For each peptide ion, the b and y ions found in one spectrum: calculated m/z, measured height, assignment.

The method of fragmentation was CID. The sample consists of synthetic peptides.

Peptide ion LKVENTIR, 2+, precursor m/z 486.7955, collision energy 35
- [175.119 2] y1
- [242.186 18] b2
- [252.150 1] y4²⁺
- [288.203 2] y2
- [341.255 8] b3
- [343.198 1] b6²⁺
- [366.206 1] y6²⁺
- [389.251 2] y3
- [430.253 23] y7²⁺
- [470.297 4] b4
- [503.294 10] y4
- [584.340 1] b5
- [632.336 28] y5
- [685.388 1] b6
- [731.405 100] y6
- [798.472 2] b7
- [859.500 1] y7

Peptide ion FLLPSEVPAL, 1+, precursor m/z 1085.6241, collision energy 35
- [300.192 1] y3
- [374.244 1] b3
- [399.260 2] y4
- [471.297 3] b4
- [528.303 1] y5
- [558.329 2] b5
- [615.335 1] y6
- [687.371 7] b6
- [712.388 27] y7
- [786.440 100] b7
- [825.472 9] y8
- [883.492 2] b8
- [938.556 1] y9
- [954.529 9] b9

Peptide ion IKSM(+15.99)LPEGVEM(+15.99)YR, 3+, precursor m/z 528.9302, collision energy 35
- [165.113 1] b3²⁺
- [175.119 3] y1
- [242.186 4] b2
- [243.112 1] y3²⁺
- [295.173 2] b5²⁺
- [307.634 8] y4²⁺
- [338.182 11] y2
- [343.699 5] b6²⁺
- [357.168 11] y5²⁺
- [385.679 16] y6²⁺
- [408.220 14] b7²⁺
- [436.731 10] b8²⁺
- [450.200 1] y7²⁺
- [476.254 17] b4
- [485.218 17] y3
- [486.265 37] b9²⁺
- [498.726 70] y8²⁺
- [550.786 6] b10²⁺
- [555.268 4] y9²⁺
- [589.338 35] b5
- [614.260 100] y4
- [624.304 8] b11²⁺
- [628.786 1] y10²⁺
- [672.302 21] y11²⁺
- [686.391 1] b6
- [705.836 3] b12²⁺
- [713.329 7] y5
- [736.350 10] y12²⁺
- [770.350 26] y6
- [815.433 17] b7
- [872.455 12] b8
- [899.393 4] y7
- [971.523 6] b9
- [996.445 3] y8
- [1100.566 1] b10
- [1109.530 1] y9
- [1343.597 1] y11

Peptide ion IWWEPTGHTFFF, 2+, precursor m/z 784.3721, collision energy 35
- [300.171 32] b2
- [313.155 22] y2
- [378.179 1] y6²⁺
- [460.223 2] y3
- [477.229 2] y8²⁺
- [486.250 25] b3
- [504.240 1] b8²⁺
- [561.271 2] y4
- [615.293 36] b4
- [628.298 13] b10²⁺
- [634.790 27] y10²⁺
- [698.330 4] y5
- [701.833 91] b11²⁺
- [727.830 23] y11²⁺
- [755.351 17] y6
- [813.393 2] b6
- [856.399 4] y7
- [870.414 2] b7
- [953.452 100] y8
- [1007.473 4] b8
- [1082.494 29] y9
- [1108.521 6] b9
- [1255.589 44] b10
- [1268.573 62] y10
- [1402.658 5] b11
- [1454.653 1] y11

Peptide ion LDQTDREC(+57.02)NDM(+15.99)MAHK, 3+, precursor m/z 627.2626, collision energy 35
- [229.118 15] b2
- [243.628 4] y4²⁺
- [284.172 11] y2
- [317.146 3] y5²⁺
- [355.209 7] y3
- [357.177 7] b3
- [374.659 3] y6²⁺
- [429.701 5] b7²⁺
- [458.225 5] b4
- [486.249 33] y4
- [511.696 10] y8²⁺
- [566.738 10] b9²⁺
- [573.251 34] b5
- [576.218 8] y9²⁺
- [633.285 7] y5
- [654.268 19] y10²⁺
- [697.769 10] b11²⁺
- [711.782 36] y11²⁺
- [729.353 3] b6
- [748.312 8] y6
- [762.305 71] y12²⁺
- [763.289 15] b12²⁺
- [798.808 14] b13²⁺
- [826.335 100] y13²⁺
- [858.395 20] b7
- [862.355 9] y7
- [867.337 31] b14²⁺
- [883.848 75] y14²⁺
- [1018.426 3] b8
- [1022.385 1] y8
- [1132.469 3] b9
- [1151.428 1] y9
- [1247.496 5] b10
- [1525.572 1] b12

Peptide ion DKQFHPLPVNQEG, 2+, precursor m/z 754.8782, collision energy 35
- [244.129 2] b2
- [333.140 3] y3
- [372.188 6] b3
- [377.188 1] b6²⁺
- [447.183 9] y4
- [482.256 1] b8²⁺
- [519.256 7] b4
- [531.790 2] b9²⁺
- [546.252 1] y5
- [569.288 4] y10²⁺
- [588.812 4] b10²⁺
- [633.317 2] y11²⁺
- [643.305 96] y6
- [652.841 40] b11²⁺
- [656.315 77] b5
- [697.365 15] y12²⁺
- [717.362 87] b12²⁺
- [756.389 1] y7
- [853.441 59] y8
- [866.452 100] b7
- [963.505 3] b8
- [990.500 15] y9
- [1062.573 32] b9
- [1137.569 7] y10
- [1176.616 14] b10
- [1265.627 3] y11
- [1304.675 2] b11

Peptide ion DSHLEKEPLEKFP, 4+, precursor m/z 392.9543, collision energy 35
- [116.071 5] y1
- [196.121 3] y3²⁺
- [203.066 2] b2
- [227.108 4] b4²⁺
- [237.454 3] b6³⁺
- [260.642 2] y4²⁺
- [263.139 3] y2
- [280.468 12] b7³⁺
- [291.630 6] b5²⁺
- [312.819 63] b8³⁺
- [317.184 73] y5²⁺
- [340.125 32] b3
- [355.677 17] b6²⁺
- [365.710 46] y6²⁺
- [393.528 1] b10³⁺
- [420.198 18] b7²⁺
- [430.232 3] y7²⁺
- [436.226 7] b11³⁺
- [453.209 58] b4
- [456.250 8] y11³⁺
- [468.725 100] b8²⁺
- [485.249 51] b12³⁺
- [485.261 51] y12³⁺
- [494.279 9] y8²⁺
- [520.277 5] y4
- [525.267 11] b9²⁺
- [582.252 8] b5
- [589.788 2] b10²⁺
- [615.342 6] y10²⁺
- [633.361 46] y5
- [653.836 8] b11²⁺
- [710.347 4] b6
- [727.370 2] b12²⁺
- [727.388 2] y12²⁺
- [730.413 2] y6
- [839.389 5] b7
- [859.456 1] y7
- [936.442 1] b8
- [1049.526 1] b9
- [1178.569 1] b10

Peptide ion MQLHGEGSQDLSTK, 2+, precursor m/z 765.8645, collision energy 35
- [248.160 3] y2
- [260.106 10] b2
- [335.193 8] y3
- [373.190 8] b3
- [418.211 1] y8²⁺
- [448.277 24] y4
- [484.716 1] b9²⁺
- [510.249 22] b4
- [511.243 3] y10²⁺
- [542.230 4] b10²⁺
- [563.304 6] y5
- [567.271 5] b5
- [579.773 40] y11²⁺
- [598.772 1] b11²⁺
- [636.315 34] y12²⁺
- [642.288 1] b12²⁺
- [691.362 10] y6
- [696.313 23] b6
- [700.344 5] y13²⁺
- [753.335 3] b7
- [778.394 4] y7
- [835.416 32] y8
- [840.367 3] b8
- [964.458 15] y9
- [968.425 5] b9
- [1021.480 100] y10
- [1083.452 30] b10
- [1158.539 45] y11
- [1196.536 15] b11
- [1271.623 17] y12
- [1283.568 8] b12
- [1384.616 3] b13
- [1399.681 1] y13

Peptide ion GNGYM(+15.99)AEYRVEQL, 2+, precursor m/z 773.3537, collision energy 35
- [229.093 1] b3
- [260.160 9] y2
- [389.203 8] y3
- [392.156 3] b4
- [404.222 1] y6²⁺
- [488.271 6] y4
- [504.261 3] y8²⁺
- [539.192 5] b5
- [577.779 1] y9²⁺
- [579.256 2] b10²⁺
- [610.229 3] b6
- [643.777 10] b11²⁺
- [644.373 30] y5
- [659.311 8] y10²⁺
- [687.822 9] y11²⁺
- [707.806 100] b12²⁺
- [739.272 6] b7
- [744.843 3] y12²⁺
- [807.436 30] y6
- [902.335 9] b8
- [936.479 17] y7
- [1007.516 25] y8
- [1058.436 17] b9
- [1154.551 15] y9
- [1157.504 30] b10
- [1286.547 50] b11
- [1317.614 1] y10
- [1374.636 1] y11

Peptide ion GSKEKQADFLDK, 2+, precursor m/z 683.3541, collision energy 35
- [262.140 20] y2
- [273.156 6] b3
- [329.680 1] b6²⁺
- [365.198 1] b7²⁺
- [375.224 9] y3
- [402.198 26] b4
- [482.759 2] y8²⁺
- [496.246 3] b9²⁺
- [522.292 100] y4
- [530.293 16] b5
- [547.280 3] y9²⁺
- [552.788 4] b10²⁺
- [610.301 65] b11²⁺
- [611.327 45] y10²⁺
- [637.319 25] y5
- [654.843 6] y11²⁺
- [658.352 12] b6
- [708.356 32] y6
- [729.389 12] b7
- [836.415 39] y7
- [844.416 84] b8
- [964.510 43] y8
- [991.484 12] b9
- [1093.552 33] y9
- [1104.568 31] b10
- [1219.595 34] b11
- [1221.647 9] y10

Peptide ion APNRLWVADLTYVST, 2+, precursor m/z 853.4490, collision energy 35
- [283.140 1] b3
- [306.166 1] y3
- [419.240 1] b7²⁺
- [439.241 4] b4
- [454.759 1] b8²⁺
- [469.229 4] y4
- [512.272 1] b9²⁺
- [552.325 8] b5
- [570.277 4] y5
- [619.338 6] b11²⁺
- [683.361 11] y6
- [700.870 54] b12²⁺
- [712.383 1] y12²⁺
- [738.405 17] b6
- [750.404 100] b13²⁺
- [769.404 1] y13²⁺
- [793.920 28] b14²⁺
- [798.388 4] y7
- [817.930 2] y14²⁺
- [837.473 29] b7
- [869.425 2] y8
- [908.510 19] b8
- [968.494 5] y9
- [1023.537 17] b9
- [1136.621 19] b10
- [1154.573 3] y10
- [1237.669 23] b11
- [1267.657 1] y11
- [1400.732 18] b12
- [1423.758 1] y12
- [1499.801 6] b13
- [1537.801 1] y13
- [1586.833 1] b14

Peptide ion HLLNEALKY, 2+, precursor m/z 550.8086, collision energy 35
- [182.081 3] y1
- [239.642 1] b4²⁺
- [251.150 26] b2
- [304.164 1] b5²⁺
- [310.176 17] y2
- [312.174 1] y5²⁺
- [339.682 1] b6²⁺
- [364.234 3] b3
- [369.195 1] y6²⁺
- [396.224 1] b7²⁺
- [423.260 4] y3
- [460.272 2] b8²⁺
- [478.277 2] b4
- [482.279 1] y8²⁺
- [494.297 7] y4
- [607.320 9] b5
- [623.340 1] y5
- [678.357 22] b6
- [737.383 8] y6
- [791.441 100] b7
- [850.467 42] y7
- [919.536 8] b8
- [963.551 10] y8